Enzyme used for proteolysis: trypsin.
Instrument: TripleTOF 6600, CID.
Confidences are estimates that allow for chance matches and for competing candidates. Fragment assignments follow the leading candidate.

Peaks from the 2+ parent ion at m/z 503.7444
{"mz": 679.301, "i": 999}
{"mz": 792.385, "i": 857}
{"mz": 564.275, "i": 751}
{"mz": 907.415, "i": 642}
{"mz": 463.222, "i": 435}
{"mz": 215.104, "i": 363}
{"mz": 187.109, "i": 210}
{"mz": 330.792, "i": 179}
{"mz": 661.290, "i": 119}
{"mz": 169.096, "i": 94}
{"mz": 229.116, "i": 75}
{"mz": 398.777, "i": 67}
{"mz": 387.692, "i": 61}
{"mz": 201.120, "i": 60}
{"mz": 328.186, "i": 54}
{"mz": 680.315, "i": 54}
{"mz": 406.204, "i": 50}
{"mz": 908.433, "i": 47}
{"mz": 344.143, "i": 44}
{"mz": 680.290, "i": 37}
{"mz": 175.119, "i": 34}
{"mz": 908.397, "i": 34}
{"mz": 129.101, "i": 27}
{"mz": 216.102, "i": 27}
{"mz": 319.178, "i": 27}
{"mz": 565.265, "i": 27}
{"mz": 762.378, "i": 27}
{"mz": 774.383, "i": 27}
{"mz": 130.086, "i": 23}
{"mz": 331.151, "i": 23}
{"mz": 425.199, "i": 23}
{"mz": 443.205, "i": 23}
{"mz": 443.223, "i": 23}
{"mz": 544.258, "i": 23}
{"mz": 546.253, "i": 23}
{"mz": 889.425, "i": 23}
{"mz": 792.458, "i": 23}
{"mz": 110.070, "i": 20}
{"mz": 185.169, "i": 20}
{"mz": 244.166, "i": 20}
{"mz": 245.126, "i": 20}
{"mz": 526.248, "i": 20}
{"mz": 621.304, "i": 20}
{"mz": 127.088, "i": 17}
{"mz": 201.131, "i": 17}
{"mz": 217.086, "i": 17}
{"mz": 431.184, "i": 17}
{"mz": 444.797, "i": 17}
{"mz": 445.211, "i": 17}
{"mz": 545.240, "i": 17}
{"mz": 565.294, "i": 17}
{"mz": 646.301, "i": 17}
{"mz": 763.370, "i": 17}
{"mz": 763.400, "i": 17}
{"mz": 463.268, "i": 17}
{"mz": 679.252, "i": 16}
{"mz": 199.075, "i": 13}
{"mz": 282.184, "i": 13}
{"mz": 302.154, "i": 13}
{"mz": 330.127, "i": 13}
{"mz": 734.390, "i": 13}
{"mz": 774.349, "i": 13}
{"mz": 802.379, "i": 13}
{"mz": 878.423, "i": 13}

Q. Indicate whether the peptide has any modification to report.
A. No reportable modification.

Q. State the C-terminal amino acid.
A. R, that is, arginine.

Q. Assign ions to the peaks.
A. {"y1 +R": 175.119, "y3 +GS": 319.178, "y4 +S": 406.204, "y5 +G": 463.222, "y6 +T": 564.275, "y7 +D": 679.301, "y8 +L": 792.385, "y9 +D": 907.415, "b2 +VD": 215.104, "b3 +L": 328.186, "b4 +D": 443.205, "b5 +T": 544.258, "y2-NH3": 245.126, "y5-H2O": 445.211, "y6-H2O": 546.253, "y7-H2O": 661.290, "y7-H2O++": 331.151, "y8-H2O": 774.383, "y8-H2O++": 387.692, "b4-H2O": 425.199, "b5-H2O": 526.248, "a2": 187.109, "int(DL)": 229.116, "int(DLD)": 344.143}

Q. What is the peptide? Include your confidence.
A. VDLDTGSGSR
Certainty: 99%
Not ruled out: n/a